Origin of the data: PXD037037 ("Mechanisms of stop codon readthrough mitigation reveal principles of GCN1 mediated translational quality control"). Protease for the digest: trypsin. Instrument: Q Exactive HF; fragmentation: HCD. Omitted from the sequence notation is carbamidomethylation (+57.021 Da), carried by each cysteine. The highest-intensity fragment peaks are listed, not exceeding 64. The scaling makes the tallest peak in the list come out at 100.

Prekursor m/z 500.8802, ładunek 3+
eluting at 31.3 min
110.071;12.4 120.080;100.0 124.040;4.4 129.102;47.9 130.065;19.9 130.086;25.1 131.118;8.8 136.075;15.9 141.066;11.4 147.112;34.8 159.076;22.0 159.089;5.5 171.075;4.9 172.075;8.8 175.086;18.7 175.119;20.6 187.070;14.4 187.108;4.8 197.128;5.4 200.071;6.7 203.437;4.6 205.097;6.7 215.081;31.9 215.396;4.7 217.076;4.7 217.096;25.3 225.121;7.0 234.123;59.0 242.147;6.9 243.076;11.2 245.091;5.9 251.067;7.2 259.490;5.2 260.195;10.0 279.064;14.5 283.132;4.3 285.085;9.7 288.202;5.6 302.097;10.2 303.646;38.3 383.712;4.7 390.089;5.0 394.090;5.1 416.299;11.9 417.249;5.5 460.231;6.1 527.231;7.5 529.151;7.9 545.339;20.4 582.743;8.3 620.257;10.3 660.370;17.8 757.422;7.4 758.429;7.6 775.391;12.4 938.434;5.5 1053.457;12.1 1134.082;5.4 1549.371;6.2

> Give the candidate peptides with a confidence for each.
NFGEDM(diox)DDERLK, probability 0.90

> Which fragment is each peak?
- imm. F, 120.080
- y1-H2O, 129.102
- y1-NH3, 130.086
- y1, 147.112
- int GE-CO, 159.076
- int GE, 187.070
- int FG, 205.097
- a2, 234.123
- b2-NH3, 245.091
- y2, 260.195
- int DM(diox), 279.064
- int GED, 302.097
- int DM(diox)D, 394.090
- y3, 416.299
- y8(2+), 527.231
- y4, 545.339
- y9-H2O(2+), 582.743
- y10(2+), 620.257
- y5, 660.370
- y6, 775.391
- y7, 938.434
- y8, 1053.457